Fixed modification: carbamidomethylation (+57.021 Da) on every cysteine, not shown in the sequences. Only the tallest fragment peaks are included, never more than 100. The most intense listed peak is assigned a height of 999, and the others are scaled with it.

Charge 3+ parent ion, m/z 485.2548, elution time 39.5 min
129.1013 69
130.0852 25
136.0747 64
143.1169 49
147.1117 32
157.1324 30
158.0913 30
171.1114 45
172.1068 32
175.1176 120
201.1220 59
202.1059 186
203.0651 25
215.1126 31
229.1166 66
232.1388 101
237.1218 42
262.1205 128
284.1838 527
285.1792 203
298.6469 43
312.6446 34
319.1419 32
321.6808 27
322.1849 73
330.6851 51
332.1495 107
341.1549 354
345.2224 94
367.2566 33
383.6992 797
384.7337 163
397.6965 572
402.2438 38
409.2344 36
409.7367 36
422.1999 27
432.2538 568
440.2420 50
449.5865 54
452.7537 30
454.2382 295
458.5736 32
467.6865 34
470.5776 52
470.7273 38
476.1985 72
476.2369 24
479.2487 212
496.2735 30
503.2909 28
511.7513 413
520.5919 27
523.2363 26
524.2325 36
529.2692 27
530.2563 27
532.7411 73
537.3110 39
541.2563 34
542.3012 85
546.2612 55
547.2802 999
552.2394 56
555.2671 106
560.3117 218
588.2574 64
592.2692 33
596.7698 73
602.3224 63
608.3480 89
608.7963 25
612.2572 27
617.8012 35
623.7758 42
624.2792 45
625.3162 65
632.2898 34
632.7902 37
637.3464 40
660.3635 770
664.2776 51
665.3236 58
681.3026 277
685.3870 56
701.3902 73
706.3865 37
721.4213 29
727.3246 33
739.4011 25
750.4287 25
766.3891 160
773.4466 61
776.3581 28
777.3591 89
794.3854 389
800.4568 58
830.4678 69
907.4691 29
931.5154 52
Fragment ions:
547.28	b5
660.36	b6
397.70	y7++
794.39	y7
454.24	y8++
479.25	prec-H2O+++
777.36	y7-NH3
129.10	y1-H2O
330.69	b6++
147.11	y1
907.47	y8
776.36	y7-H2O
321.68	b6-H2O++
530.26	b5-NH3
130.09	y1-NH3
Possible identities: {"LM[+15.9949]KSAIGEGM[+15.9949]TRK": "toss-up"}
Precursor neutral mass: 1452.743 Da

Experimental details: The material is from Homo sapiens. Cleaved with trypsin. Instrument: Orbitrap Fusion Lumos, HCD.